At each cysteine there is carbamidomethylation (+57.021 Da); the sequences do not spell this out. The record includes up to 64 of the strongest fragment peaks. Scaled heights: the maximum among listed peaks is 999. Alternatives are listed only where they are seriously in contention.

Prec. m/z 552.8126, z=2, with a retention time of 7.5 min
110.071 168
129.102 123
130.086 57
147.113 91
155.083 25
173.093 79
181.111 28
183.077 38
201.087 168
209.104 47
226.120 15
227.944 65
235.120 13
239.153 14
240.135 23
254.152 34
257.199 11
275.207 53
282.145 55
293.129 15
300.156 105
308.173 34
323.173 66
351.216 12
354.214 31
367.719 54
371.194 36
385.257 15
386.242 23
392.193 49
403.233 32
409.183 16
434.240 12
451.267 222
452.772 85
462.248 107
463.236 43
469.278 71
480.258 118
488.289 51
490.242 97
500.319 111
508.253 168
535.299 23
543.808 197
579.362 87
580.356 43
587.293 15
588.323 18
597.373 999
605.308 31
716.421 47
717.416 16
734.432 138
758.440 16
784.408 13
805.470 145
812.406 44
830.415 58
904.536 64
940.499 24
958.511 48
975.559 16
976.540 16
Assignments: y5 = 597.373, internal PPQK = 451.267, parent-H2O^2 = 543.808, H immonium = 110.071, b5 = 508.253, b2 = 201.087, y7 = 805.470, y6 = 734.432, y1-H2O = 129.102, a5 = 480.258, y4 = 500.319, b3 = 300.156, b5-H2O = 490.242, y1 = 147.113, y8^2 = 452.772, a2 = 173.093, internal PPQ = 323.173, y8 = 904.536, b8 = 830.415, y1-NH3 = 130.086, b3-H2O = 282.145, y6^2 = 367.719, y2 = 275.207, y9^2 = 488.289, b9 = 958.511, internal AH = 209.104, b8-H2O = 812.406, b2-H2O = 183.077, b4 = 371.194, internal VAH = 308.173, internal PQK = 354.214, b6 = 605.308, internal AH-CO = 181.111, b9-H2O = 940.499, y3-NH3 = 386.242, b6-H2O = 587.293, internal PQ = 226.120, y3-H2O = 385.257, internal HP = 235.120, y2-H2O = 257.199
Ranked matches: {"EAVAHPPQKK": "confident, 99%"}
Modifications: none
Chemical formula: C49H81N15O14
Explained intensity: 83%
Bonds covered: 8 of 9
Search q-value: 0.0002
Neutral mass: 1103.611 Da

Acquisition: Species in the dataset: Mus musculus and Heterocephalus glaber. The sample: extract: in-gel tryptic digest. Enzyme used for proteolysis: trypsin. How were the spectra acquired? On Orbitrap Exploris 480, using HCD.